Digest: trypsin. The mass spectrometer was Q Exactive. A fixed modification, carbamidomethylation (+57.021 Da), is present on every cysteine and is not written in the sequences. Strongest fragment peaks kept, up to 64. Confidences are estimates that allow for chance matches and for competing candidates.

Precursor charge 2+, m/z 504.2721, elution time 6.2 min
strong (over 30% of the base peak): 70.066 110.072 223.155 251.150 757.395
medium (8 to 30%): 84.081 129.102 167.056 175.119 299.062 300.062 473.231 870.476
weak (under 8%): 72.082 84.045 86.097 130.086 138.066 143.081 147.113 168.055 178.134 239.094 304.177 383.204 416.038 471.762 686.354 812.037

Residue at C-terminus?
R (arginine).

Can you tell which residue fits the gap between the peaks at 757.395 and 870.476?
Peak-to-peak difference 113.081; matches leucine or isoleucine (L/I), residue mass 113.084.

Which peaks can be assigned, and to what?
175.119 [y1 +R]; 686.354 [y6]; 757.395 [y7 +A]; 870.476 [y8 +L]; 251.150 [b2 +HL]; 383.204 [y3-NH3]; 304.177 [b3-H2O]; 223.155 [a2]; 143.081 [AA internal]; 70.066 [immonium P]; 84.045 [immonium Q-NH3]; 86.097 [immonium L/I]; 110.072 [immonium H]

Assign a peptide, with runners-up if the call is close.
HLAAQSPQR
Match confidence: near certain, 99%

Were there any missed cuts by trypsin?
No missed cleavages.